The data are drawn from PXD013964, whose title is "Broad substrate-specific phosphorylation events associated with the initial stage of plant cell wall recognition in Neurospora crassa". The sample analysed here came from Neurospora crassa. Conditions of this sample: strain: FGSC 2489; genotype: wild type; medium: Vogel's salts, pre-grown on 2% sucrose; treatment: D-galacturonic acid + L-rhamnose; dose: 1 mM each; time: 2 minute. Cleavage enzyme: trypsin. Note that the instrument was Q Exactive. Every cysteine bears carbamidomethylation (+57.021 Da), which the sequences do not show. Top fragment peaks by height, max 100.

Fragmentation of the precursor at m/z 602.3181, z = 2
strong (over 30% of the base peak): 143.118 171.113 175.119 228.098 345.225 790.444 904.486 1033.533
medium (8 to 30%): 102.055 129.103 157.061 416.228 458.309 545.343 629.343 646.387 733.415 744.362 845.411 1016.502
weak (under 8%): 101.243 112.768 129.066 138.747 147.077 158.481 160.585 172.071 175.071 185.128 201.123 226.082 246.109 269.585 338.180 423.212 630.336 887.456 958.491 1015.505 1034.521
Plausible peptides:
1. AVENGSTSIGIR, very strong
Theoretical neutral mass: 1202.6255 Da | Error: -3.2 ppm | Explained intensity: 72% | Backbone bonds with an ion: 9 of 11 | Protein match: Proteasome subunit alpha type (NCU02493, Q7SG71) | Protein positions: 30-41 | Observed mass: 1202.622 Da | Order taken from the database: A1-V2, G10-I11
Fragment ions: 102.055 (E immonium); 143.118 (a2); 171.113 (b2); 172.071 (internal NG); 175.119 (y1); 201.123 (internal SI); 228.098 (internal GST-H2O); 246.109 (internal GST); 345.225 (y3); 458.309 (y4); 545.343 (y5); 646.387 (y6); 733.415 (y7); 790.444 (y8); 887.456 (y9-NH3); 904.486 (y9); 1016.502 (y10-NH3); 1033.533 (y10)